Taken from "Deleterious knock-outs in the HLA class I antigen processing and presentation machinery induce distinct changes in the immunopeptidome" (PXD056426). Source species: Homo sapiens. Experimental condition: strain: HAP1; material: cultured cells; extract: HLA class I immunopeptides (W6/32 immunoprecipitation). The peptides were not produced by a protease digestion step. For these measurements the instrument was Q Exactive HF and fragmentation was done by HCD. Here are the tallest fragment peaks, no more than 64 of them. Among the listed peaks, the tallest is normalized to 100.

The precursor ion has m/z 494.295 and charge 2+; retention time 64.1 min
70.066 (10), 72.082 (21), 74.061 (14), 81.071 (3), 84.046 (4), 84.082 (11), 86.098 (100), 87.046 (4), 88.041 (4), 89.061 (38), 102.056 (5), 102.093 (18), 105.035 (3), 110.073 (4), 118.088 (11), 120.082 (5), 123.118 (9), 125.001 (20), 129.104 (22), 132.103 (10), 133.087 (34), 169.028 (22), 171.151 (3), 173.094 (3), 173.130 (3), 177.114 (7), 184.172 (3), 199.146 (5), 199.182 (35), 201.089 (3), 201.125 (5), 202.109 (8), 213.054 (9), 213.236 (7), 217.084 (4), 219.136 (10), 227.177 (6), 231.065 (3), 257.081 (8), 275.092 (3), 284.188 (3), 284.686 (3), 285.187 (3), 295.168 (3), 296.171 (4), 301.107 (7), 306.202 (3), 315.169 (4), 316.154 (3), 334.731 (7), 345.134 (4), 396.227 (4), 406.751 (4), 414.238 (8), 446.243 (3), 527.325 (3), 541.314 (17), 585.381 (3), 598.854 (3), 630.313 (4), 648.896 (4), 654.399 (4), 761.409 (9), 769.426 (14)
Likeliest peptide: LLNSLLDTV - good, 90%; or LLNLSLDLS - speculative, 10%
More than one sequence is compatible with the scan.
Modifications: none
Calculated monoisotopic mass: 986.5648 Da
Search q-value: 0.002
Stretches of unproven order: N3-D7
What each peak is (first sequence): y1 at 118.088; y2 at 219.136; y7 at 761.409; b2 at 227.177; y2-H2O at 201.125; y3-H2O at 316.154; a2 at 199.182; internal-LNS at 315.169; imm. V at 72.082; imm. T at 74.061; imm. L/I at 86.098; imm. D at 88.041